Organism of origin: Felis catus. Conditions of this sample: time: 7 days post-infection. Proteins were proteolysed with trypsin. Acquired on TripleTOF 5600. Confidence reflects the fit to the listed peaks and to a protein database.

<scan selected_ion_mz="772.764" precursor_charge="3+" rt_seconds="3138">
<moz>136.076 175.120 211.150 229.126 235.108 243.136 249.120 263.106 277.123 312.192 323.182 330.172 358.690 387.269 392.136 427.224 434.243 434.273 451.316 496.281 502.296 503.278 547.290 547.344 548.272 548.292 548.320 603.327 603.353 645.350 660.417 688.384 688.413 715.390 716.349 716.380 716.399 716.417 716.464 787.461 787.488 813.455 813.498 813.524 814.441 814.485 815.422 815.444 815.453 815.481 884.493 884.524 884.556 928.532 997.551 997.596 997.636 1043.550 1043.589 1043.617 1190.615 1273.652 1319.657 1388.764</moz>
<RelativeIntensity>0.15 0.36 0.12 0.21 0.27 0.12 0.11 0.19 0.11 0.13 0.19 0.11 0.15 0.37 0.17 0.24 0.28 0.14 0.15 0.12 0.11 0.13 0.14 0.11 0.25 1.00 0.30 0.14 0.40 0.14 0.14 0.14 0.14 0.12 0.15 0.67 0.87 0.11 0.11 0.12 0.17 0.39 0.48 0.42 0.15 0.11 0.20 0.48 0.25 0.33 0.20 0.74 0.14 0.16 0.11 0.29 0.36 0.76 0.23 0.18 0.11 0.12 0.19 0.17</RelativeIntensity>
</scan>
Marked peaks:
m/z 175.120: y1
m/z 387.269: y3
m/z 502.296: y4
m/z 603.353: y5
m/z 716.417: y6
m/z 813.498: y7
m/z 884.524: y8
m/z 997.596: y9
m/z 1388.764: y12
m/z 548.292: b2
m/z 645.350: b3
m/z 716.380: b4
m/z 815.453: b5
m/z 928.532: b6
m/z 1043.550: b7
m/z 1190.615: b8
m/z 1319.657: b9
m/z 243.136: y4-NH3 2+
m/z 434.243: y8-NH3 2+
m/z 688.384: a4
m/z 787.461: a5
m/z 312.192: internal PIT
ID: [+304.2054]-ENPAVIDFELAPITDLVR, probability 99%
Modifications: an iTRAQ 8-plex tag on the N-terminus; Monoisotopic mass: 2315.2680 Da; Intensity explained: 45%; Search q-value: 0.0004; Protein: Complement component C6 (C6, A0ABI7YTL9); Position in protein: 477-494; Protein's organism: Felis catus; Residues whose order the peaks leave open: E1-N2, L16-V17